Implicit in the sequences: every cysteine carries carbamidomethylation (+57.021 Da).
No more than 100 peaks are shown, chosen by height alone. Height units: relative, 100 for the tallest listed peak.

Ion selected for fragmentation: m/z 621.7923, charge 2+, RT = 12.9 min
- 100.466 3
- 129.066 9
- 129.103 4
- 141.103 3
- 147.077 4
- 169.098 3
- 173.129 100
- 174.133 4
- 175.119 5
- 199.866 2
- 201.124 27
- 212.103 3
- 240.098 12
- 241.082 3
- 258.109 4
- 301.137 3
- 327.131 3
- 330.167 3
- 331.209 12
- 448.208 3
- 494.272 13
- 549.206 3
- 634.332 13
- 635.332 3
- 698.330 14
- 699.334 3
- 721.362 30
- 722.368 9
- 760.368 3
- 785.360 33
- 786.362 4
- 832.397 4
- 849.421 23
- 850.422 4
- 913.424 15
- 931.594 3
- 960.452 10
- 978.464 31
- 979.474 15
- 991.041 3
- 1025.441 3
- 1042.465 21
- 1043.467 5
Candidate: SIEQSGM[Oxidation]YGVR
P(correct): 99%
Mods: oxidation on M7 | Formula: C51H83N15O19S | Theoretical neutral mass: 1241.5710 Da | Intensity explained: 86% | Source protein: Protein CEBPZOS (Cebpzos, Q8BTE5) | Measured neutral mass: 1241.570 Da
Matched peaks: 175.119 y1; 331.209 y3; 494.272 y4; 698.330 y6; 785.360 y7; 913.424 y8; 1042.465 y9; 201.124 b2; 330.167 b3; 634.332 y6-CH4SO; 721.362 y7-CH4SO; 849.421 y8-CH4SO; 448.208 y8-H2O 2+; 978.464 y9-CH4SO; 1025.441 y9-NH3; 173.129 a2; 240.098 EQ-H2O internal; 258.109 EQ internal; 174.133 a2 isotope; 635.332 y6-CH4SO isotope; 699.334 y6 isotope; 722.368 y7-CH4SO isotope; 786.362 y7 isotope; 850.422 y8-CH4SO isotope; 979.474 y9-CH4SO isotope; 1043.467 y9 isotope

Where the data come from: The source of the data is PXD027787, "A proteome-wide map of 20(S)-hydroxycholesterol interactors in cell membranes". The origin of the sample is Mus musculus. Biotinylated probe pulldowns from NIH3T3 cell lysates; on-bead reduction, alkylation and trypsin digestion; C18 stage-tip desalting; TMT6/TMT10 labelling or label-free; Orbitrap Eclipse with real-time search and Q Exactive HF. Sample conditions: strain: NIH3T3; material: cell lysate; extract: biotinylated 20(S)-hydroxycholesterol probe pulldown. For digestion, trypsin was used. Precursors were fragmented using HCD.